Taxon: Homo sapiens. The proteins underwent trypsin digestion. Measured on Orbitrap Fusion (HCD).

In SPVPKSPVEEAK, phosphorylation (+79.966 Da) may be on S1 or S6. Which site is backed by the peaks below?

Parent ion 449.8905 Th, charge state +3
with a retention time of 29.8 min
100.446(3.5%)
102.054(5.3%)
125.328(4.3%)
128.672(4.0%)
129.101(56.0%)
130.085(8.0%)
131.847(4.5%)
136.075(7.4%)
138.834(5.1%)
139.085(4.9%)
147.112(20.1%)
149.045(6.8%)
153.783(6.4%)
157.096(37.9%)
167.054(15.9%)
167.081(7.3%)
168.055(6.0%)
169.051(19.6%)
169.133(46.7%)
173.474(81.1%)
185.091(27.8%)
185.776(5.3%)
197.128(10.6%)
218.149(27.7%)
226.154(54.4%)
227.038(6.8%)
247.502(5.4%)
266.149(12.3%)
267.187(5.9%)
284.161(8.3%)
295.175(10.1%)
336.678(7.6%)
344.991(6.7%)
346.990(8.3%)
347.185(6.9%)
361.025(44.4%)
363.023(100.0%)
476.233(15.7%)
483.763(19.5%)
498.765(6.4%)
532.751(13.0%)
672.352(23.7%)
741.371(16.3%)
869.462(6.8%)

The ion evidence from b2 at 185.091, b3 at 284.161 and y9++ at 532.751 matches a modified S6 and not a modification on S1. S6 is the modified position, so the peptide reads SPVPKS[+79.9663]PVEEAK.

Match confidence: 99%
Annotated peaks: 102.054 imm(E), 129.101 y1-H2O, 130.085 y1-NH3, 147.112 y1, 157.096 a2, 167.081 b2-H2O, 185.091 b2, 218.149 y2, 266.149 b3-H2O, 284.161 b3, 336.678 y6++, 476.233 y4, 483.763 y9-H3PO4++, 532.751 y9++, 672.352 y6, 741.371 y7-H3PO4, 869.462 y8-H3PO4